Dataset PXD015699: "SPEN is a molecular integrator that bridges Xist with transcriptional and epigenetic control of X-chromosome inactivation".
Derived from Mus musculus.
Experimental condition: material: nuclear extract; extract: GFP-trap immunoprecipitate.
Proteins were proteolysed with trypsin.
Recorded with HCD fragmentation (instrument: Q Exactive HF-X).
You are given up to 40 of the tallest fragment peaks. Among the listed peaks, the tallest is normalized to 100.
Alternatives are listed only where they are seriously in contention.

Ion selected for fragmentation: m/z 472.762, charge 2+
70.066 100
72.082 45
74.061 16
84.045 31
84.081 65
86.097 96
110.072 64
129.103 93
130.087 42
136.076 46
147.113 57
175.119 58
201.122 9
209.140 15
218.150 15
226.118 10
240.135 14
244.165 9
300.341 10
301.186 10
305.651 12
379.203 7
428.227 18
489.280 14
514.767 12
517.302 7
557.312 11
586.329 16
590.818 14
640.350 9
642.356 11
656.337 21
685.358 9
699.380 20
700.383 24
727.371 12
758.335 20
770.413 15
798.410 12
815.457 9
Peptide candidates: {"RGVDVEAAK": "99%"}
PTMs: none
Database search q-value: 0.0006
Protein: Protein phosphatase 1 regulatory subunit 12C (Ppp1r12c, Q3UMT1)
Location: 194-202
Species: Mus musculus
Marked peaks: y1-H2O = 129.103, Imm-K-NH3 = 84.081, y1 = 147.113, Imm-V = 72.082, y1-NH3 = 130.087, Imm-E-H2O = 84.045, b6 = 656.337, a7 = 699.380, b4 = 428.227, y2 = 218.150, y8-H2O = 770.413, b8 = 798.410, b7 = 727.371, y2-NH3 = 201.122, y5 = 517.302